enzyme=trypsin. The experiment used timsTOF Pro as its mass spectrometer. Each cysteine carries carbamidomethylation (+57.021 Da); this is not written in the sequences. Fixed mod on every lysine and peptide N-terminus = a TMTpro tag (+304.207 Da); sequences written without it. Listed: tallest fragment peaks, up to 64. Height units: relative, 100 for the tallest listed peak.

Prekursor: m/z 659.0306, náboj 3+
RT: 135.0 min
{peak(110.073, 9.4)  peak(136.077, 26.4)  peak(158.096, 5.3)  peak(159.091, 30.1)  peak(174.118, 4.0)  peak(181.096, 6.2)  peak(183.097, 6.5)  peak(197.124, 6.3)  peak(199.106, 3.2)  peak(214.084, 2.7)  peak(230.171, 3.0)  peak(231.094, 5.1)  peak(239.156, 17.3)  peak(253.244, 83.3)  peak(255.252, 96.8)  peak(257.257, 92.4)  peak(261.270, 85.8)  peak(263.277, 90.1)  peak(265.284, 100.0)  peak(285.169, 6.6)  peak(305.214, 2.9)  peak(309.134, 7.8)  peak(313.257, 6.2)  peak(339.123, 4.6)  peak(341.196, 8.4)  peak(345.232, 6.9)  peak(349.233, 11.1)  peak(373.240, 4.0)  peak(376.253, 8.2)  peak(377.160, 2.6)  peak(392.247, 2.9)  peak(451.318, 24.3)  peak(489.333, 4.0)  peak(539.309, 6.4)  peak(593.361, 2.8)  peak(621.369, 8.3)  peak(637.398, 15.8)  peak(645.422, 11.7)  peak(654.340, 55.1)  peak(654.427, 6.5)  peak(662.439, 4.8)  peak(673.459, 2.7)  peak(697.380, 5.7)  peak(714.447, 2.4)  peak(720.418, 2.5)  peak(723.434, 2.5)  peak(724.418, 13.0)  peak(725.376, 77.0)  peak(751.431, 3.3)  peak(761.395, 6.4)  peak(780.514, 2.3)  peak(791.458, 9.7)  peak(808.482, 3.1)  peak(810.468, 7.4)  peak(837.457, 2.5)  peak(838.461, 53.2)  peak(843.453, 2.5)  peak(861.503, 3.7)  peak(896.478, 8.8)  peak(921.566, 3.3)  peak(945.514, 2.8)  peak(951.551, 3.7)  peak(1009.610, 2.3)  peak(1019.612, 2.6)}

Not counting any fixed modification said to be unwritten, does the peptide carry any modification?
No, there is none to report.

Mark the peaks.
y1 (451.318), y2 (637.398), y5 (896.478), b1 (376.253), b2 (539.309), b3 (654.340), b4 (725.376), b5 (838.461), b6 (951.551), a4 (697.380), a5 (810.468), Y immonium (136.077), W immonium (159.091), whole tag (305.214)

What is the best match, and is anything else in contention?
AYDALLGAGDSWK (confidence 99%)

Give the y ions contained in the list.
y1, y2 and y5.

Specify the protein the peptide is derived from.
ADP-ribosylhydrolase ARH1 (H671_4g13178, A0A061I5M8), residues 283 to 295 (other genes whose proteins hold it: 2).

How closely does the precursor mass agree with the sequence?
-0.4 ppm, based on a calculated m/z of 659.0309.